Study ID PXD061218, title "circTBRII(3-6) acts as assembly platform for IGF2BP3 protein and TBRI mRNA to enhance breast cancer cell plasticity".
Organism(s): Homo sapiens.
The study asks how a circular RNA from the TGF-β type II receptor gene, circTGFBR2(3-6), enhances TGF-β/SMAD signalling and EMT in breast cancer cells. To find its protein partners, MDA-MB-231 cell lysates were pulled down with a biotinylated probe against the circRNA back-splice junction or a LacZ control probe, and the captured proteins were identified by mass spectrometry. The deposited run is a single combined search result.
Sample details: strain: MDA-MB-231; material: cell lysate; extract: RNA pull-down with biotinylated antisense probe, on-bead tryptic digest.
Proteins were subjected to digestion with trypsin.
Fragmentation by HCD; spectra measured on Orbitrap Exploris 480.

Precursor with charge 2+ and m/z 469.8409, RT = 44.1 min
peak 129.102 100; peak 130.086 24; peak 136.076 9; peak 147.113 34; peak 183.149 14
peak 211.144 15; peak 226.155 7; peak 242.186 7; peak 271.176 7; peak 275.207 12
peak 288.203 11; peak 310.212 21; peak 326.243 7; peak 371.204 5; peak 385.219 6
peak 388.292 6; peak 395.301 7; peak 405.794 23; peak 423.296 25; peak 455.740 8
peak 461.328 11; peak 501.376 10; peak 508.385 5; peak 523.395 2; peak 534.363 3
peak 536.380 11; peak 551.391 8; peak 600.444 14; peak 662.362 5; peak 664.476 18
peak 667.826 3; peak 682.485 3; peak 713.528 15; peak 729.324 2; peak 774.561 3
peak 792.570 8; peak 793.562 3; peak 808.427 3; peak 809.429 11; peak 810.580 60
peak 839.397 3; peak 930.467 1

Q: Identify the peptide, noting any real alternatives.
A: {"KPLVLLKK": "very high, 99%"}

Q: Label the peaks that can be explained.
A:
  147.113 y(1) +K
  275.207 y(2) +K
  388.292 y(3) +L
  501.376 y(4) +L
  600.444 y(5) +V
  713.528 y(6) +L
  810.580 y(7) +P
  405.794 y(7)^2+
  226.155 b(2) +KP
  551.391 b(5) +LVL
  664.476 b(6) +L
  792.570 b(7) +K
  129.102 y(1)-18
  130.086 y(1)-17
  211.144 b(4)-17^2+
  534.363 b(5)-17
  774.561 b(7)-18
  523.395 a(5)
  461.328 p-17^2+
  242.186 internal-LK
  310.212 internal-PLV
  326.243 internal-LVL
  423.296 internal-PLVL
  536.380 internal-PLVLL